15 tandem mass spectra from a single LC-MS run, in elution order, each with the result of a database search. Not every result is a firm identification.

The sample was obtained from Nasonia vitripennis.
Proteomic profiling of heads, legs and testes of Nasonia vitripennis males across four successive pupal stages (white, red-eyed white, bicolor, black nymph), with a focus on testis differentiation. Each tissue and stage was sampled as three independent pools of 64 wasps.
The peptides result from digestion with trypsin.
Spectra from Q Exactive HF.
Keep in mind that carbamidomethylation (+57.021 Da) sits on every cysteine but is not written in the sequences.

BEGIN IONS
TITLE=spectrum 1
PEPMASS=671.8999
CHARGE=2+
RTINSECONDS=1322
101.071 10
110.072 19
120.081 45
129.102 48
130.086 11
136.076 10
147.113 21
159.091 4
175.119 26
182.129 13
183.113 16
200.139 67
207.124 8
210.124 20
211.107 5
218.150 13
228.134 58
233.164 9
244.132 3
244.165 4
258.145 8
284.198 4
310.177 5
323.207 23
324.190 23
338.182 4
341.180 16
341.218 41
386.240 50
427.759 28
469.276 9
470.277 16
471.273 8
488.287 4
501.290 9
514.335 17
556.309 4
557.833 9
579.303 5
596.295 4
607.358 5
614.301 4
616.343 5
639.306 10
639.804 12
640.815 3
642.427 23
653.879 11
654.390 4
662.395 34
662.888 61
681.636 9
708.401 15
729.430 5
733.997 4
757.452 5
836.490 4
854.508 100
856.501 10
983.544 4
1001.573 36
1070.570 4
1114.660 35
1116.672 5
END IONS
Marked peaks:
m/z 101.071: a1
m/z 120.081: imm(F)
m/z 129.102: y1-H2O
m/z 130.086: y1-NH3
m/z 147.113: y1
m/z 200.139: a2
m/z 210.124: b2-H2O
m/z 211.107: b2-NH3
m/z 218.150: y2
m/z 228.134: b2
m/z 323.207: b3-H2O
m/z 324.190: b3-NH3
m/z 341.180: PDK internal
m/z 341.218: b3
m/z 386.240: y4
m/z 427.759: y8(2+)
m/z 469.276: PDKK internal
m/z 470.277: b4-H2O
m/z 488.287: b4
m/z 501.290: y9(2+)
m/z 514.335: y5
m/z 557.833: y10(2+)
m/z 607.358: y11(2+)
m/z 642.427: y6
m/z 662.395: parent-H2O(2+)
m/z 662.888: parent-NH3(2+)
m/z 757.452: y7
m/z 836.490: y8-H2O
m/z 854.508: y8
m/z 1001.573: y9
m/z 1114.660: y10
Candidate: QVLFPDKKPAAK isolated at M+1
Probability: 0.99
Not ruled out: none close
Molecular formula: C63H104N16O16
Cleavages seen: 10 of 11
Organism: Nasonia vitripennis

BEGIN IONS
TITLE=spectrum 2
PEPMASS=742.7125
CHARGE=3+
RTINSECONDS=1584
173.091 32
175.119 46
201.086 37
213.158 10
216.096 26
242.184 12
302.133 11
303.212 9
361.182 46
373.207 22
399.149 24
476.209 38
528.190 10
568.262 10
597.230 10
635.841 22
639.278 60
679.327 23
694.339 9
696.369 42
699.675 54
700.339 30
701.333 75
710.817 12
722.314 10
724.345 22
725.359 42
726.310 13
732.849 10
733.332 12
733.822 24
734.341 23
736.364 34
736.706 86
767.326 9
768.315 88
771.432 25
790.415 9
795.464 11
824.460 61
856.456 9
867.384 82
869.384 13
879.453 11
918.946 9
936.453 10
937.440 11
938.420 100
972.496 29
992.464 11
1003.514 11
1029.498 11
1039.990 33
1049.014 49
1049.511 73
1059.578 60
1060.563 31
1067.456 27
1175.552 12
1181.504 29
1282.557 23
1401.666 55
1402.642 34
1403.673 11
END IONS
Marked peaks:
m/z 373.207: y3
m/z 399.149: PEGD internal
m/z 696.369: b6
m/z 699.675: y18(3+)
m/z 701.333: y12(2+)
m/z 736.364: parent-H2O(3+)
m/z 736.706: parent-NH3(3+)
m/z 824.460: b7
m/z 856.456: y7
m/z 936.453: y16(2+)
m/z 1003.514: y8
m/z 1049.014: y18(2+)
m/z 1049.511: y18(2+) iso1
m/z 1175.552: y10
m/z 1401.666: y12
Candidate: KPQDNLKPEGDFERPTPEK isolated at M+1
Probability: 0.90
Not ruled out: none close
Molecular formula: C97H153N27O33
Cleavages seen: 8 of 18

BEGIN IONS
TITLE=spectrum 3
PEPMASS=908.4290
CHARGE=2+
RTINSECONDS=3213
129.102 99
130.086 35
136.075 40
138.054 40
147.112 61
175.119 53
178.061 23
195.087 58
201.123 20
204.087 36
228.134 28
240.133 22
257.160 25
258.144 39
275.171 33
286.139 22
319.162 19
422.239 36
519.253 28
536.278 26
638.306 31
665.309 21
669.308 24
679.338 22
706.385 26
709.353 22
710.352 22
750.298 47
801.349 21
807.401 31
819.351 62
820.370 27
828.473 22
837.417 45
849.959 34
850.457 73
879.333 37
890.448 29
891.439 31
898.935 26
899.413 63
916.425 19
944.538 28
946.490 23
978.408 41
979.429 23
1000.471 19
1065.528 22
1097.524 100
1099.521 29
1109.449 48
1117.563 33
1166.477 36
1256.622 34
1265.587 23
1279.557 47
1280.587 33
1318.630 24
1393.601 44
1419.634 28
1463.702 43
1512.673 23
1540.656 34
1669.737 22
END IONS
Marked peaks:
m/z 129.102: y1-H2O
m/z 130.086: y1-NH3
m/z 136.075: imm(Y)
m/z 147.112: y1
m/z 257.160: y2-H2O
m/z 258.144: y2-NH3
m/z 275.171: y2
m/z 422.239: y3
m/z 519.253: y4-NH3
m/z 536.278: y4
m/z 706.385: y6
m/z 750.298: b6
m/z 837.417: y7
m/z 879.333: b7
m/z 899.413: parent-NH3(2+)
m/z 978.408: b8
m/z 1065.528: y9
m/z 1109.449: b9
m/z 1166.477: b10
m/z 1279.557: b11
m/z 1393.601: b12
m/z 1512.673: a13
m/z 1540.656: b13
Candidate: YGREEDEVMGLNFQK isolated at M+1
Probability: 0.99
Not ruled out: none close
Molecular formula: C78H119N21O27S
Cleavages seen: 9 of 14
Organism: Nasonia vitripennis

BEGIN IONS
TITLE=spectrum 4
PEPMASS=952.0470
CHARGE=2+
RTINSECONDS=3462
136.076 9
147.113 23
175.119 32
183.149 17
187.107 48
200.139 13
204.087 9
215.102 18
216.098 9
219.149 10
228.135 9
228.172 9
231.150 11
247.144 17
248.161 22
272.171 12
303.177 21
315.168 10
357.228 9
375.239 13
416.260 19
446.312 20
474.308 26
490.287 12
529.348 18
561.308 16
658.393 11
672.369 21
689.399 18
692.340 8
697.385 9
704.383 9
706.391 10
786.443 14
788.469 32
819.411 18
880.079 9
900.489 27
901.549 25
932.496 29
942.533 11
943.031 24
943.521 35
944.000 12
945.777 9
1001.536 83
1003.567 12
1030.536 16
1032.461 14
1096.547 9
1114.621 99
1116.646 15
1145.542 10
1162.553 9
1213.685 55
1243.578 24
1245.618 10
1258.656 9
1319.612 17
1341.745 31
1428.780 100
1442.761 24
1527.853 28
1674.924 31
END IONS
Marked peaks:
m/z 175.119: y1
m/z 187.107: VS internal
m/z 200.139: QV-CO internal
m/z 216.098: SQ internal
m/z 219.149: VF-CO internal
m/z 228.135: QV internal
m/z 228.172: b2
m/z 247.144: VF internal
m/z 303.177: y2
m/z 315.168: VSQ internal
m/z 357.228: b3-H2O
m/z 375.239: b3
m/z 416.260: y3
m/z 446.312: a4
m/z 474.308: b4
m/z 529.348: y4
m/z 658.393: y5
m/z 672.369: b6-NH3
m/z 689.399: b6
m/z 706.391: y12-NH3(2+)
m/z 786.443: y6
m/z 788.469: b7
m/z 900.489: y7
m/z 901.549: b8
m/z 942.533: parent-H2O(2+)
m/z 943.031: parent-NH3(2+)
m/z 1001.536: y8
m/z 1114.621: y9
m/z 1116.646: b10
m/z 1213.685: y10
m/z 1341.745: y11
m/z 1428.780: y12
m/z 1527.853: y13
m/z 1674.924: y14
Candidate: KVFVSQVITNQELIQR isolated at M+1
Probability: 0.99
Not ruled out: none close
Molecular formula: C85H144N24O25
Cleavages seen: 14 of 15

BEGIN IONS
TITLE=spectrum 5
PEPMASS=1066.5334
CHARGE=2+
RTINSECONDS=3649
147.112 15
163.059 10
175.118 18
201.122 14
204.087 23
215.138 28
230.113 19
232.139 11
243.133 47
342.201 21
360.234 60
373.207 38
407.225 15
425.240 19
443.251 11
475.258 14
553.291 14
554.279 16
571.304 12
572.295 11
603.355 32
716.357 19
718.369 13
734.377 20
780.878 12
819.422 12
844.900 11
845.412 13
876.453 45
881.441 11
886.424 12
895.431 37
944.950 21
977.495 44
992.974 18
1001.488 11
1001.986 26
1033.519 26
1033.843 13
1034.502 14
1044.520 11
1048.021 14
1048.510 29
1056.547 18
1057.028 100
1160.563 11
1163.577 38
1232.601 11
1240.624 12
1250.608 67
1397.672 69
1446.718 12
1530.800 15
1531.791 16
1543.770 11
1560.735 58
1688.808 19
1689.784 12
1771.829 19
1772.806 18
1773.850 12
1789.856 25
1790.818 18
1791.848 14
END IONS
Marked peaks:
m/z 147.112: y1
m/z 201.122: VT internal
m/z 215.138: a2
m/z 230.113: TQ internal
m/z 243.133: b2
m/z 342.201: b3
m/z 360.234: y3
m/z 425.240: b4-H2O
m/z 443.251: b4
m/z 475.258: y4
m/z 553.291: b5-H2O
m/z 554.279: b5-NH3
m/z 571.304: b5
m/z 603.355: y5
m/z 716.357: b6-H2O
m/z 734.377: b6
m/z 780.878: y13(2+)
m/z 819.422: y7
m/z 844.900: y14(2+)
m/z 876.453: y8
m/z 881.441: b7
m/z 886.424: b15(2+)
m/z 895.431: y15(2+)
m/z 944.950: y16(2+)
m/z 977.495: y9
m/z 992.974: b17(2+)
m/z 1001.488: y17(2+)
m/z 1001.986: y17(2+) iso1
m/z 1057.028: parent-H2O(2+)
m/z 1163.577: y10
m/z 1232.601: y11-H2O
m/z 1250.608: y11
m/z 1397.672: y12
m/z 1560.735: y13
m/z 1688.808: y14
m/z 1771.829: b15
m/z 1772.806: y15-NH3
m/z 1789.856: y15
Candidate: ELVTQYFSWTGTDKDGRK isolated at M+1
Probability: 0.99
Not ruled out: none close
Molecular formula: C95H143N25O31
Cleavages seen: 15 of 17
Organism: Nasonia vitripennis

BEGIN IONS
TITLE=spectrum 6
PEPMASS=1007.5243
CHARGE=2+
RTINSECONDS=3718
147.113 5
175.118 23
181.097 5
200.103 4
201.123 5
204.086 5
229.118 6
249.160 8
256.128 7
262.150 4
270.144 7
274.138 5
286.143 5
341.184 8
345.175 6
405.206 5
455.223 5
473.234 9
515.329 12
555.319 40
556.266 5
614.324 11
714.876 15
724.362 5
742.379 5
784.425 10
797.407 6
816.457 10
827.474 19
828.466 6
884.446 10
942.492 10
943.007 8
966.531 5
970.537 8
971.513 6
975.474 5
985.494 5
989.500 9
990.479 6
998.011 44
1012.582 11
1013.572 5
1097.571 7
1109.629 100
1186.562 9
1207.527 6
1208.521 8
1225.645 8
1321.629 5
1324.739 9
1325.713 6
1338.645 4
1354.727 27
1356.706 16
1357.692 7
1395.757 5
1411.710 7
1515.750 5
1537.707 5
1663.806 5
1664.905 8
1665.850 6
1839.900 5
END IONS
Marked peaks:
m/z 175.118: y1
m/z 201.123: a2
m/z 229.118: b2
m/z 262.150: y2
m/z 714.876: y11(2+)
m/z 827.474: y7
m/z 884.446: y14-NH3(2+)
m/z 942.492: y15(2+)
m/z 998.011: parent-H2O(2+)
m/z 1186.562: b9
m/z 1225.645: y10-NH3
m/z 1411.710: y11-NH3
Candidate: EVLNEWQMRPQQLVSR isolated at M+1
Probability: 0.90
Not ruled out: none close
Molecular formula: C87H141N27O26S
Cleavages seen: 6 of 15
Organism: Nasonia vitripennis

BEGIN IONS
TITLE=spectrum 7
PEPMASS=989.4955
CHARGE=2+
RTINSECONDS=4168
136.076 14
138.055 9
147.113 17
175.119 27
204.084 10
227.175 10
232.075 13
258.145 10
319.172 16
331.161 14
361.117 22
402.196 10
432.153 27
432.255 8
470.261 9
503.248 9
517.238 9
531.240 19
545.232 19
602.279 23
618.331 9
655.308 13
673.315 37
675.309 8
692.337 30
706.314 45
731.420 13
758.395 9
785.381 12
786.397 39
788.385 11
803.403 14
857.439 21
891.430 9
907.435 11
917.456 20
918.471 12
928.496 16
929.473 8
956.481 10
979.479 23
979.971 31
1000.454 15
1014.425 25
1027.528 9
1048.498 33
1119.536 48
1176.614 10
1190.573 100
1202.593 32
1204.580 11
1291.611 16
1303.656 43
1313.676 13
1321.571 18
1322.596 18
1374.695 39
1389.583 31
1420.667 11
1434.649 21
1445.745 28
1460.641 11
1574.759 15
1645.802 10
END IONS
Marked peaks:
m/z 175.119: y1
m/z 258.145: LGS internal
m/z 319.172: y3
m/z 331.161: b3
m/z 402.196: b4
m/z 432.255: y4
m/z 503.248: a5
m/z 531.240: b5
m/z 602.279: b6
m/z 618.331: y5
m/z 655.308: b7-H2O
m/z 673.315: b7
m/z 786.397: b8
m/z 857.439: b9
m/z 917.456: y8
m/z 979.479: parent-H2O(2+)
m/z 979.971: parent-NH3(2+)
m/z 1048.498: y9
m/z 1119.536: y10
m/z 1190.573: y11
m/z 1303.656: y12
m/z 1374.695: y13
m/z 1445.745: y14
m/z 1574.759: y15
m/z 1645.802: y16
Candidate: KSDAEAAIAAMNGQWLGSR isolated at M+2
Probability: 0.99
Not ruled out: none close
Molecular formula: C83H134N26O28S
Cleavages seen: 13 of 18
Organism: Nasonia vitripennis

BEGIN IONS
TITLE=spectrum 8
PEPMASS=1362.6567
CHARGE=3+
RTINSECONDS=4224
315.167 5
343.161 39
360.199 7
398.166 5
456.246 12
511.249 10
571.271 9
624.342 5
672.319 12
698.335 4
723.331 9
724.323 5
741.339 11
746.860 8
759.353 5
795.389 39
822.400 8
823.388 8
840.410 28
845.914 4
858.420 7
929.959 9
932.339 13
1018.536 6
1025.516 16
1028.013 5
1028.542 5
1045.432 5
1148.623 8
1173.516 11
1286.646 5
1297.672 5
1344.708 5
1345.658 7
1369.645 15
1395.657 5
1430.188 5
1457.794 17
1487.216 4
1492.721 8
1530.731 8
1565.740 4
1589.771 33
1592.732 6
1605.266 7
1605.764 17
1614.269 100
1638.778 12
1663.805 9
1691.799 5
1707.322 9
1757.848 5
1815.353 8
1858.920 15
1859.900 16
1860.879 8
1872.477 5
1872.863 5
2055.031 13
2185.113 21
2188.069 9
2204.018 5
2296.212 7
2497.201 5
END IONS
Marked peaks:
m/z 315.167: a3
m/z 343.161: b3
m/z 360.199: y4
m/z 456.246: b4
m/z 571.271: b5
m/z 672.319: b6
m/z 698.335: y13(2+)
m/z 741.339: b7-H2O
m/z 746.860: y14(2+)
m/z 759.353: b7
m/z 795.389: y15(2+)
m/z 840.410: b8-H2O
m/z 845.914: y16(2+)
m/z 858.420: b8
m/z 929.959: y18(2+)
m/z 1025.516: y9
m/z 1028.013: y20(2+)
m/z 1148.623: y22(2+)
m/z 1345.658: b26(2+)
m/z 1395.657: y13
m/z 1492.721: y14
m/z 1530.731: b30(2+)
m/z 1565.740: y30(2+)
m/z 1589.771: y15
m/z 1605.266: y31-H2O(2+)
m/z 1605.764: y31-NH3(2+)
m/z 1614.269: y31(2+)
m/z 1663.805: y32(2+)
m/z 1707.322: y33(2+)
m/z 1757.848: y34(2+)
m/z 1815.353: y35(2+)
m/z 1858.920: y18
m/z 2055.031: y20
m/z 2296.212: y22
Candidate: NDLLDTSVPASNSAECDLKPVPATPPPSADFNKFEGGAR isolated at M+1
Probability: 0.90
Not ruled out: none close
Molecular formula: C176H274N48O62S
Cleavages seen: 16 of 38

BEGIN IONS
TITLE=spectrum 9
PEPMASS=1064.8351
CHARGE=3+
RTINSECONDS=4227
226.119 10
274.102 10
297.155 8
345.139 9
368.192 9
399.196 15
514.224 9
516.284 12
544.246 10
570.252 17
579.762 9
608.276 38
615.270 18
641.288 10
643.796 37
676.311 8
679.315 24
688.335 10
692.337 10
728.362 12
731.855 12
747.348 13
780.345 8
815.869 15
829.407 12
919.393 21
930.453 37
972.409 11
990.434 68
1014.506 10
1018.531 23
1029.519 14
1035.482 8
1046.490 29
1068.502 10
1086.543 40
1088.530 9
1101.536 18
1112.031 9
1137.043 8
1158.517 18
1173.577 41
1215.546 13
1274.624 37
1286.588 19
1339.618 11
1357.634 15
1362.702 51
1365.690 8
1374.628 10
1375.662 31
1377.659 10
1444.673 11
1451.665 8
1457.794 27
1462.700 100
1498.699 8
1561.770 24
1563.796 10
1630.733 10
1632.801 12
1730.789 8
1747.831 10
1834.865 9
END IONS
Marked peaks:
m/z 226.119: PAG internal
m/z 274.102: ASD internal
m/z 297.155: APAG internal
m/z 345.139: AASD internal
m/z 368.192: PAGAA internal
m/z 399.196: y3
m/z 514.224: y4
m/z 516.284: b5
m/z 615.270: y5
m/z 676.311: b6
m/z 688.335: y13(2+)
m/z 728.362: y6
m/z 731.855: y14(2+)
m/z 747.348: b7
m/z 829.407: y7
m/z 919.393: b9
m/z 930.453: y8
m/z 972.409: b10-H2O
m/z 990.434: b10
m/z 1029.519: y9
m/z 1086.543: y10
m/z 1101.536: y23(2+)
m/z 1137.043: y24(2+)
m/z 1158.517: b12
m/z 1173.577: y11
m/z 1215.546: b13
m/z 1274.624: y12
m/z 1286.588: b14
m/z 1339.618: b15-H2O
m/z 1357.634: b15
m/z 1375.662: y13
m/z 1444.673: b16
m/z 1462.700: y14
m/z 1561.770: y15
m/z 1630.733: b18
m/z 1632.801: y16
m/z 1730.789: y17-NH3
m/z 1747.831: y17
m/z 1834.865: y18
Candidate: FPSLACAGDAPAGAASDAVSTTSGVTTLTDHDK isolated at M+1
Probability: 0.50
Not ruled out: PFSLACAGDAPAGAASDAVSTTSGVTTLTDHDK isolated at M+1, 0.45
These differ by one swap of neighbours.

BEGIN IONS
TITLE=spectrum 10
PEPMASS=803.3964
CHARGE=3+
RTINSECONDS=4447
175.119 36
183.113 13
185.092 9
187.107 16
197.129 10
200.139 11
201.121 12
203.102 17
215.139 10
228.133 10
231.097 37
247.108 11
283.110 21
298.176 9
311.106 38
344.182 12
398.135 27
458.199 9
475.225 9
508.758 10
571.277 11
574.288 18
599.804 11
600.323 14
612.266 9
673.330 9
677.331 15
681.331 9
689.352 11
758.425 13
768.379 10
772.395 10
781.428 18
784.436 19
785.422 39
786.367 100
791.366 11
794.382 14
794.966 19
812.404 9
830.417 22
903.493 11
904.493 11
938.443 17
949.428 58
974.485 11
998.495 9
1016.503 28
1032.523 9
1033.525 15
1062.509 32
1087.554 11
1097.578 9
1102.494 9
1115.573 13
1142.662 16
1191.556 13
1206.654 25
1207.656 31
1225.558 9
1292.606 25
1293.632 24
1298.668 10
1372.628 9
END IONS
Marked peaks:
m/z 203.102: a2
m/z 231.097: b2
m/z 344.182: b3
m/z 475.225: y7(2+)
m/z 508.758: b8(2+)
m/z 574.288: y4
m/z 599.804: b10-H2O(2+)
m/z 673.330: b11(2+)
m/z 786.367: y6
m/z 812.404: b7-H2O
m/z 830.417: b7
m/z 949.428: y7
m/z 998.495: b8-H2O
m/z 1016.503: b8
m/z 1062.509: y8
m/z 1115.573: b9
m/z 1191.556: y9
m/z 1292.606: y10
Candidate: TEIKQETWVTELYPDTYYK isolated at M+1
Probability: 0.99
Not ruled out: none close
Molecular formula: C112H163N23O36
Cleavages seen: 10 of 18

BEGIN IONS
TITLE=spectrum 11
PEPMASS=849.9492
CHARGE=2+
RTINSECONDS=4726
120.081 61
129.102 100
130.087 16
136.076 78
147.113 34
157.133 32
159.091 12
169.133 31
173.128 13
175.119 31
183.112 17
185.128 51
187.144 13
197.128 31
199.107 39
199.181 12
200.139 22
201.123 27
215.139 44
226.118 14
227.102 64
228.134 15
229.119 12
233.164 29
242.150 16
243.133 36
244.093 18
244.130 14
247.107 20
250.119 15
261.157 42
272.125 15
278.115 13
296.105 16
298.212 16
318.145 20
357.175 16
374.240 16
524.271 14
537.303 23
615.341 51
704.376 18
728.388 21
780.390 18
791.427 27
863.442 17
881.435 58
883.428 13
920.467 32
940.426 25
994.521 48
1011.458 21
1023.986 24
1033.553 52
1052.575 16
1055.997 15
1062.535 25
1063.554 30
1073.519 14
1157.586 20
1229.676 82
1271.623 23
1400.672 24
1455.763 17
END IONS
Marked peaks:
m/z 129.102: y1-H2O
m/z 130.087: y1-NH3
m/z 136.076: imm(Y)
m/z 147.113: y1
m/z 157.133: a2
m/z 185.128: b2
m/z 244.130: y2-NH3
m/z 261.157: y2
m/z 298.212: b3
m/z 357.175: IEN internal
m/z 374.240: y3
m/z 524.271: b5-NH3
m/z 537.303: y4
m/z 780.390: y6
m/z 881.435: y7
m/z 994.521: y8
m/z 1157.586: y9
m/z 1271.623: y10
m/z 1400.672: y11
Candidate: LAIENYITNEYLNK isolated at M+1
Probability: 0.99
Not ruled out: none close
Molecular formula: C77H120N18O25
Cleavages seen: 11 of 13

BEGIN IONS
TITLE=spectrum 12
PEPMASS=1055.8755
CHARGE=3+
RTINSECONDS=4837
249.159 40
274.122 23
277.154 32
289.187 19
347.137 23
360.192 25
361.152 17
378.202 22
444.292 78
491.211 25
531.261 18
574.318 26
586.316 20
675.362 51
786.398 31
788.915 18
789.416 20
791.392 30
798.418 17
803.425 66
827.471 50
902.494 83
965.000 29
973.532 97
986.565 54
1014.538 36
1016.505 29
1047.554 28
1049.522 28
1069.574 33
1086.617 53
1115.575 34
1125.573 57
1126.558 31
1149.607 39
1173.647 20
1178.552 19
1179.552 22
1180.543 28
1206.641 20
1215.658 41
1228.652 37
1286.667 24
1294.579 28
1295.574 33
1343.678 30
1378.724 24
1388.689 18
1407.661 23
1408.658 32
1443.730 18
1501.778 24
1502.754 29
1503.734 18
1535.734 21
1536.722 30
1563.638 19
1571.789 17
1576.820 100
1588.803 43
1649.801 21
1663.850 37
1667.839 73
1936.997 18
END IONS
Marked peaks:
m/z 274.122: LC internal
m/z 289.187: y3
m/z 361.152: CLS internal
m/z 491.211: PTYE internal
m/z 574.318: y6
m/z 675.362: y7
m/z 786.398: y8-NH3
m/z 788.915: y15(2+)
m/z 789.416: y15(2+) iso1
m/z 791.392: b7
m/z 803.425: y8
m/z 902.494: y9
m/z 973.532: y10
m/z 1016.505: b9
m/z 1086.617: y11
m/z 1115.575: b10
m/z 1215.658: y12
m/z 1228.652: b11
m/z 1378.724: y13
m/z 1388.689: b12
m/z 1501.778: b13
m/z 1571.789: b14-NH3
m/z 1576.820: y15
m/z 1588.803: b14
m/z 1663.850: y16
m/z 1667.839: b15-H2O
Candidate: VDTSKPYPQVLCLSPTYELAVQTGEVAAK isolated at M+1
Probability: 0.99
Not ruled out: none close
Molecular formula: C141H226N34O46S
Cleavages seen: 16 of 28
Organism: Nasonia vitripennis

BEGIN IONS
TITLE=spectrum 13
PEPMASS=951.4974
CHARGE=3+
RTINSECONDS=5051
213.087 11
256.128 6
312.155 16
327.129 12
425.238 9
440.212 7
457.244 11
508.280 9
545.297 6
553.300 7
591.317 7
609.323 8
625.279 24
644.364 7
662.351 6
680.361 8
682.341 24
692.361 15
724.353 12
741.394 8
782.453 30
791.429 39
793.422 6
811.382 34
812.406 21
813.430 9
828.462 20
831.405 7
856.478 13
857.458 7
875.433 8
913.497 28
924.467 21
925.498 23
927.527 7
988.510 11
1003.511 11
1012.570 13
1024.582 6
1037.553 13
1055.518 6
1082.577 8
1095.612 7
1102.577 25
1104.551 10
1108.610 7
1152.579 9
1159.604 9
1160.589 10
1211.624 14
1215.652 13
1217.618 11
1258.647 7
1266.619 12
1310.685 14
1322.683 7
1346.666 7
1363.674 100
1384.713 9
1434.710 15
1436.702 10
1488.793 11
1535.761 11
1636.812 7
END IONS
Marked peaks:
m/z 213.087: PD internal
m/z 312.155: VPD internal
m/z 327.129: PND internal
m/z 425.238: IVPD internal
m/z 440.212: PNDL internal
m/z 553.300: PNDLL internal
m/z 625.279: y5
m/z 682.341: y12(2+)
m/z 692.361: b6
m/z 724.353: y6
m/z 791.429: b7
m/z 793.422: b15(2+)
m/z 811.382: y7
m/z 924.467: y8
m/z 1003.511: b9
m/z 1037.553: y9
m/z 1102.577: b10
m/z 1152.579: y10
m/z 1215.652: b11
m/z 1266.619: y11
m/z 1363.674: y12
m/z 1434.710: y13
m/z 1488.793: b14
m/z 1535.761: y14
m/z 1636.812: y15
Candidate: FKSSEIVPDVLTTAPNDLLSVSFEDK isolated at M+1
Probability: 0.99
Not ruled out: none close
Molecular formula: C128H203N29O44
Cleavages seen: 15 of 25
Organism: Nasonia vitripennis

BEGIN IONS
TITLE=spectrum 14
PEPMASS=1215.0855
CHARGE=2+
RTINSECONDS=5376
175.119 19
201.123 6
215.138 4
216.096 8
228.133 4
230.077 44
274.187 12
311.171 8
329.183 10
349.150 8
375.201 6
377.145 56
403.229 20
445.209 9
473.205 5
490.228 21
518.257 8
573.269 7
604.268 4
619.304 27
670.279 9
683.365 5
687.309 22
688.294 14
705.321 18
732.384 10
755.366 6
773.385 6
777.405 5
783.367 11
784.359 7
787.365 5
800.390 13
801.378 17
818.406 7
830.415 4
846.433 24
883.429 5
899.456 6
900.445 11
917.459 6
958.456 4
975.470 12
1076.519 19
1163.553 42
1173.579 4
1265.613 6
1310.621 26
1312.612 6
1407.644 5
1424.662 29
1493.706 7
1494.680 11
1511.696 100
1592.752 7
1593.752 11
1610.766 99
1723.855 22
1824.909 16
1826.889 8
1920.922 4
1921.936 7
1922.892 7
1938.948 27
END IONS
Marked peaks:
m/z 175.119: y1
m/z 215.138: TI internal
m/z 216.096: NT internal
m/z 228.133: IN internal
m/z 230.077: b2
m/z 274.187: y2
m/z 311.171: INT-H2O internal
m/z 329.183: INT internal
m/z 349.150: a3
m/z 375.201: NFI internal
m/z 377.145: b3
m/z 403.229: y3
m/z 473.205: b4-NH3
m/z 490.228: b4
m/z 518.257: y4
m/z 573.269: y10-H2O(2+)
m/z 604.268: b5
m/z 619.304: y5
m/z 687.309: b6-H2O
m/z 688.294: b6-NH3
m/z 705.321: b6
m/z 732.384: y6
m/z 800.390: b7-H2O
m/z 801.378: b7-NH3
m/z 818.406: b7
m/z 846.433: y7
m/z 899.456: b8-H2O
m/z 900.445: b8-NH3
m/z 958.456: y8-NH3
m/z 975.470: y8
m/z 1076.519: y9
m/z 1163.553: y10
m/z 1265.613: b11
m/z 1310.621: y11
m/z 1407.644: y12-NH3
m/z 1424.662: y12
m/z 1494.680: y13-NH3
m/z 1511.696: y13
m/z 1592.752: y14-H2O
m/z 1593.752: y14-NH3
m/z 1610.766: y14
m/z 1723.855: y15
m/z 1824.909: y16
m/z 1920.922: y17-H2O
m/z 1921.936: y17-H2O iso1
m/z 1938.948: y17
Candidate: DNFINTIVSNFSTENITDEVR isolated at M+1
Probability: 0.99
Not ruled out: none close
Molecular formula: C104H162N28O39
Cleavages seen: 19 of 20

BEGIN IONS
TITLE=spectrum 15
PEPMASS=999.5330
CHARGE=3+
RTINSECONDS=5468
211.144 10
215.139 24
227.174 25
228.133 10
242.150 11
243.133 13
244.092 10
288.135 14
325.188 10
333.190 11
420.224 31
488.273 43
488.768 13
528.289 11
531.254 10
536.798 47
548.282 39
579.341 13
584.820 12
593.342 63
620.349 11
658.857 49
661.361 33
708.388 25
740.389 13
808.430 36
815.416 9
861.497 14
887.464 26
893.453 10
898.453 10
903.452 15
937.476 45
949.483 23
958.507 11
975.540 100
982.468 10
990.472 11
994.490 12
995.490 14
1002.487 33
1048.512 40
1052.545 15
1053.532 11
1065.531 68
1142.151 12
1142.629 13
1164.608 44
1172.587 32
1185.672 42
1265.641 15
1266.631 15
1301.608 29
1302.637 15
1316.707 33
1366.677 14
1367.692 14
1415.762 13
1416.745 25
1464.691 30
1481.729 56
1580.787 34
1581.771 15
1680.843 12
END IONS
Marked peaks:
m/z 211.144: PL internal
m/z 227.174: LI internal
m/z 228.133: VQ internal
m/z 242.150: IQ internal
m/z 325.188: NPL internal
m/z 333.190: y2
m/z 420.224: y3
m/z 488.273: b9(2+)
m/z 528.289: b10-NH3(2+)
m/z 531.254: y4-NH3
m/z 536.798: b10(2+)
m/z 548.282: y4
m/z 584.820: b11-NH3(2+)
m/z 593.342: b11(2+)
m/z 620.349: b6
m/z 658.857: b12(2+)
m/z 661.361: y5
m/z 708.388: b13(2+)
m/z 808.430: y6
m/z 861.497: b8
m/z 937.476: y7
m/z 958.507: b9-NH3
m/z 975.540: b9
m/z 1048.512: y8-NH3
m/z 1065.531: y8
m/z 1164.608: y9
m/z 1185.672: b11
m/z 1265.641: y10
m/z 1316.707: b12
m/z 1366.677: y11
m/z 1367.692: y11 iso1
m/z 1415.762: b13
m/z 1416.745: b25-NH3(2+)
m/z 1464.691: y12-NH3
m/z 1481.729: y12
m/z 1580.787: y13
Candidate: NGVVHLIQNPLMVVDTTVQEFIQSWK isolated at M+1
Probability: 0.99
Not ruled out: none close
Molecular formula: C136H215N35O39S
Cleavages seen: 18 of 25